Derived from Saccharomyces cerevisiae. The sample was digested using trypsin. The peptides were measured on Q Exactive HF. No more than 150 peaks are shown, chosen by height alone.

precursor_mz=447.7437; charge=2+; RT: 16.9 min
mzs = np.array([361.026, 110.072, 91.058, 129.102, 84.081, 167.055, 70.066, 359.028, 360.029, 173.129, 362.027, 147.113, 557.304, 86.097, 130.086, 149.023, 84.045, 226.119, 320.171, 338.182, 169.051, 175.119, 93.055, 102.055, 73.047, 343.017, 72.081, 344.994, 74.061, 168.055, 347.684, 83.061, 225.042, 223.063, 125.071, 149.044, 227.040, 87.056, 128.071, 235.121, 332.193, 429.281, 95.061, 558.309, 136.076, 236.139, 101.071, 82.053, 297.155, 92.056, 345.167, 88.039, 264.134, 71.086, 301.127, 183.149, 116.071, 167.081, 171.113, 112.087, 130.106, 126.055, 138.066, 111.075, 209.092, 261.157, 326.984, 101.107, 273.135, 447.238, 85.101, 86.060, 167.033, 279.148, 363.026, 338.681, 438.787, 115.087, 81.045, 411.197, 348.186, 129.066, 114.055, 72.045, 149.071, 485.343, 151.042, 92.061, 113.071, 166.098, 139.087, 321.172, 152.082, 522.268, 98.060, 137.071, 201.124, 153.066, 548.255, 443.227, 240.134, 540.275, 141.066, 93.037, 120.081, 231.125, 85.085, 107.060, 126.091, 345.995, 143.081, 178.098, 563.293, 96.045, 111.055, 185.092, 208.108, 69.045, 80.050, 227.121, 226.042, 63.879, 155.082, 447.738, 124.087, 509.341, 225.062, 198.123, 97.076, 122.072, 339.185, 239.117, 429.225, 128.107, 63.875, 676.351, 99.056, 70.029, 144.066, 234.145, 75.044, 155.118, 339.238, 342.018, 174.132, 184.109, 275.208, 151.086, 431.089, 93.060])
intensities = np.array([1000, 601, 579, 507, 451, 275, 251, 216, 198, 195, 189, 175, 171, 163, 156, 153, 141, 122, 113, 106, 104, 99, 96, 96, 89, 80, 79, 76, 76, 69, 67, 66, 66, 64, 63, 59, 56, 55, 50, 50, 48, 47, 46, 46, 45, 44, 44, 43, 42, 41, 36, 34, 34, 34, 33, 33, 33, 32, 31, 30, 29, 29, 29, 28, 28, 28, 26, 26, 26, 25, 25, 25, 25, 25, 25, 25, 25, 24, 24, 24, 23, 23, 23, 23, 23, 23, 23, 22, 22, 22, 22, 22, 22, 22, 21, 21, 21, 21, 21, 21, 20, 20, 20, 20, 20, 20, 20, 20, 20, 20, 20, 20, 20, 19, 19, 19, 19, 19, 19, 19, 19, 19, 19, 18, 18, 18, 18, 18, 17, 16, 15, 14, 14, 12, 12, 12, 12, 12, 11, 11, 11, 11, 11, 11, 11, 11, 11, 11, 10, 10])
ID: SIHPQANK (secure)
Elemental formula: C38H63N13O12
Calculated mass: 893.4719 Da
Precursor error: +1.0 ppm
Share of listed intensity explained: 37%
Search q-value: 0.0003
Source protein: Histone-lysine N-methyltransferase, H3 lysine-79 specific (DOT1, Q04089)
Species: Saccharomyces cerevisiae
Observed mass: 893.473 Da
Peak assignments: 147.113 is y1 | 261.157 is y2 | 332.193 is y3 | 557.304 is y5 | 347.684 is y6++ | 201.124 is b2 | 338.182 is b3 | 563.293 is b5 | 129.102 is y1-H2O | 130.086 is y1-NH3 | 443.227 is y4-NH3 | 540.275 is y5-NH3 | 320.171 is b3-H2O | 173.129 is a2 | 297.155 is int PQA | 411.197 is int PQAN | 70.066 is immonium P | 84.045 is immonium Q-NH3 | 84.081 is immonium K-NH3 | 86.097 is immonium L/I | 87.056 is immonium N | 101.071 is immonium Q | 101.107 is immonium K | 110.072 is immonium H | 85.085 is immonium K-NH3 iso1 | 111.075 is immonium H iso1 | 130.106 is y1-H2O iso1 | 174.132 is a2 iso1 | 321.172 is b3-H2O iso1 | 339.185 is b3 iso1 | 348.186 is y6++ iso1 | 558.309 is y5 iso1